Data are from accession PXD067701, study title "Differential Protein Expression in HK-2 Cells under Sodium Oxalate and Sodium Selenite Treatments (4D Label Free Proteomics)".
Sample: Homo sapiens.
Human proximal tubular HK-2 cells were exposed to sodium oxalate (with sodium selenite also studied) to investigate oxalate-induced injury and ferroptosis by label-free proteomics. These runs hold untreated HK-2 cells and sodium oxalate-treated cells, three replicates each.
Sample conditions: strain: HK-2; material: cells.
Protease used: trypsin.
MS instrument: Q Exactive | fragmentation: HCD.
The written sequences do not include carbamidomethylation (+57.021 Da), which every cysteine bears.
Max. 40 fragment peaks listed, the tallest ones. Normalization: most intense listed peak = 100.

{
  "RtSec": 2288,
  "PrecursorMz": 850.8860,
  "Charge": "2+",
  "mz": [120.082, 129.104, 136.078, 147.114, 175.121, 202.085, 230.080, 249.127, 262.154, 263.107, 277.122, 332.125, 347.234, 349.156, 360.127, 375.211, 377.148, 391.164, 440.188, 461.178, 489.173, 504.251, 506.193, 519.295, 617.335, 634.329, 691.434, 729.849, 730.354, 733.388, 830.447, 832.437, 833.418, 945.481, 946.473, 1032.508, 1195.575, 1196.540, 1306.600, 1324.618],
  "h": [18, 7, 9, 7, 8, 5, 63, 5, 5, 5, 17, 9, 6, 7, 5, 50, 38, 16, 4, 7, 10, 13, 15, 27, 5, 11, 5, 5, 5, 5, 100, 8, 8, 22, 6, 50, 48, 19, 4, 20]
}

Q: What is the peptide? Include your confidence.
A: DNFEYSDPVDGSISR (prob. 99%)

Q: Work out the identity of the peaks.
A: 120.08 (F immonium), 136.08 (Y immonium), 175.12 (y1), 202.09 (a2), 230.08 (b2), 249.13 (internal-FE-CO), 262.15 (y2), 277.12 (internal-FE), 349.16 (a3), 360.13 (b3-NH3), 377.15 (b3), 391.16 (internal-NFE), 440.19 (internal-FEY), 506.19 (b4), 519.30 (y5), 634.33 (y6), 733.39 (y7), 830.45 (y8), 945.48 (y9), 1032.51 (y10), 1195.58 (y11), 1306.60 (y12-H2O), 1324.62 (y12)

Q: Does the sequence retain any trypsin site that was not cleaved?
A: Zero missed sites.

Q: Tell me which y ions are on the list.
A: y1, y2, y5, y6, y7, y8, y9, y10, y11 and y12.